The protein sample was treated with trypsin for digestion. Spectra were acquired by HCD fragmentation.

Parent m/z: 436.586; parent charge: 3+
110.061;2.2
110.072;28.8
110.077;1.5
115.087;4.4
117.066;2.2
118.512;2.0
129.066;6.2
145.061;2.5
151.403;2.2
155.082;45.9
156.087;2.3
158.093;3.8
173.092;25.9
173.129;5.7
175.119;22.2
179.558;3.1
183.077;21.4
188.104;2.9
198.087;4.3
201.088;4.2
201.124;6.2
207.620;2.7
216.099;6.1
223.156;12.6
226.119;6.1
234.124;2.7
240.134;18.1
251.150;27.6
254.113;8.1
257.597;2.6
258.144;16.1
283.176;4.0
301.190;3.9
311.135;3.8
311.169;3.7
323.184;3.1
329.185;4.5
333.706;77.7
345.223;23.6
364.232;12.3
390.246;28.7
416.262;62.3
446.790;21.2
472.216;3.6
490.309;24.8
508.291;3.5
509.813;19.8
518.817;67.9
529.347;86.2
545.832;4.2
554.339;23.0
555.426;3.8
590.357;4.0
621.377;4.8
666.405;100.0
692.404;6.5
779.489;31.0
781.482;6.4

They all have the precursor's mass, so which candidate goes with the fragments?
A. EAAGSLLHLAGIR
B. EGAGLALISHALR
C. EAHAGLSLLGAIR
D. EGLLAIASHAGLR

Best fit: A

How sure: confident, 99%
Identified fragments:
666.405 y6+
529.347 y5+
333.706 y6++
518.817 y10++
416.262 y4+
779.489 y7+
110.072 imm(H)
390.246 y7++
251.150 internal LH
173.092 a2+
490.309 y9++
345.223 y3+
554.339 y11++
175.119 y1+
183.077 b2-H2O+
446.790 y8++
509.813 y10-H2O++
240.134 internal GSL-H2O
258.144 internal GSL
223.156 internal LH-CO
364.232 internal LLH
254.113 b3-H2O+
201.124 internal SL
129.066 internal AG
216.099 internal AGS
173.129 internal SL-CO
198.087 internal AGS-H2O
201.088 b2+
311.135 b4-H2O+
158.093 y1-NH3+
145.061 internal GS
117.066 internal GS-CO